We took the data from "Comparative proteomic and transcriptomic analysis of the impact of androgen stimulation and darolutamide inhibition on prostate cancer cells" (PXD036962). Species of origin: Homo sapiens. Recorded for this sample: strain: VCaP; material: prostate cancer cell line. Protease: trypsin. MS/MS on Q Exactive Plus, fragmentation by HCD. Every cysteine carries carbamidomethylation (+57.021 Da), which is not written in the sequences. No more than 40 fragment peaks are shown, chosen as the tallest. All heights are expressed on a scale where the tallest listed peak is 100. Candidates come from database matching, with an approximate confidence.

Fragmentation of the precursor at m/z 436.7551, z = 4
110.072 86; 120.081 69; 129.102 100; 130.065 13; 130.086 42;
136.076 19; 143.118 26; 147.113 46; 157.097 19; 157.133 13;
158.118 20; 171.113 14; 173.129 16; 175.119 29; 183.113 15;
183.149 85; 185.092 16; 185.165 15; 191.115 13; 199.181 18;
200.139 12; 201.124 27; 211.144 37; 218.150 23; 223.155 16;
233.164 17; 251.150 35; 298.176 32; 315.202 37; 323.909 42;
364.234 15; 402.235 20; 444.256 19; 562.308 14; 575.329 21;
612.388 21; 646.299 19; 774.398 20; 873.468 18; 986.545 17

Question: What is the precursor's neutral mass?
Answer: The m/z less the proton mass (1.00728), all multiplied by 4, is 1742.991 Da.

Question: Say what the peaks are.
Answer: 147.113 y1 +K, 218.150 y2 +A, 315.202 y3 +P, 402.235 y4 +S, 646.299 y6 +DE, 774.398 y7 +K, 873.468 y8 +V, 986.545 y9 +I, 562.308 y10 2+ +H, 211.144 b2 +PL, 298.176 b3 +S, 129.102 y1-H2O, 130.086 y1-NH3, 200.139 y2-H2O, 201.124 y2-NH3, 183.149 a2, 157.097 SP-CO internal, 185.092 SP internal, 223.155 LH-CO internal, 251.150 LH internal, 364.234 ILH internal, 110.072 H immonium

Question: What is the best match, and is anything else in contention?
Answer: PLSPILHIVKDESPAK
Estimated confidence: 0.99

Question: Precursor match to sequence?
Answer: From the calculated m/z, 436.7555, an error of -1.0 ppm follows.

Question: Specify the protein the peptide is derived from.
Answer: Protein transport protein Sec24B (SEC24B, O95487), residues 1222 to 1237.

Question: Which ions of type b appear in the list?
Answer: b2 and b3.

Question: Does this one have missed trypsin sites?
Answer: Cleavage did not occur after K10; the total is 1.